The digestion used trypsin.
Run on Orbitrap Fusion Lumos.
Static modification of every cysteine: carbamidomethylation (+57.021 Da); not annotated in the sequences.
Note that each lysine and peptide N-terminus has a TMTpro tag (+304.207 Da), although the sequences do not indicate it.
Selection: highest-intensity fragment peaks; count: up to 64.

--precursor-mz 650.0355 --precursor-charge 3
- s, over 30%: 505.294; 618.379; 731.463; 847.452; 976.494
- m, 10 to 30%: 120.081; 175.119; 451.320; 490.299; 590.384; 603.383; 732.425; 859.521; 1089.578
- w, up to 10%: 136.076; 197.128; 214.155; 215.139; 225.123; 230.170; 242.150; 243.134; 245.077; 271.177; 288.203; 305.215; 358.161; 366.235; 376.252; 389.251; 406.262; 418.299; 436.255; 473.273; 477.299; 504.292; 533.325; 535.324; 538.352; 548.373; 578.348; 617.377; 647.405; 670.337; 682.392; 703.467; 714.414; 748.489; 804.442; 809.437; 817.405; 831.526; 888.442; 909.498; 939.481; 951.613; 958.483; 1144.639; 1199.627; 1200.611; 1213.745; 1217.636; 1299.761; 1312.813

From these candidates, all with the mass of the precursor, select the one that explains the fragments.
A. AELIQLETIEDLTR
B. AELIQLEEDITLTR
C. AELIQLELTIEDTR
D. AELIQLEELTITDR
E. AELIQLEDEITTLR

The answer is E. Ion types: b and y; matched: 11 for A, 13 for B, 10 for C, 10 for D and 15 for E.

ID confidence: very high, 99%
Annotation:
y1+: 175.119
y2+: 288.203
y3+: 389.251
y4+: 490.299
y5+: 603.383
y6+: 732.425
y7+: 847.452
y8+: 976.494
y9+: 1089.578
y10+: 1217.636
b1+: 376.252
b2+: 505.294
b3+: 618.379
b4+: 731.463
b5+: 859.521
y2-NH3+: 271.177
y4-NH3+: 473.273
y6-H2O+: 714.414
y8-H2O+: 958.483
y10-NH3+: 1200.611
a2+: 477.299
a3+: 590.384
a4+: 703.467
a5+: 831.526
internal-IT-H2O: 197.128
internal-IQ-CO: 214.155
internal-IT: 215.139
internal-EL-H2O: 225.123
internal-IQ: 242.150
internal-EL: 243.134
internal-ED: 245.077
internal-LED: 358.161
cleaved tag: 305.215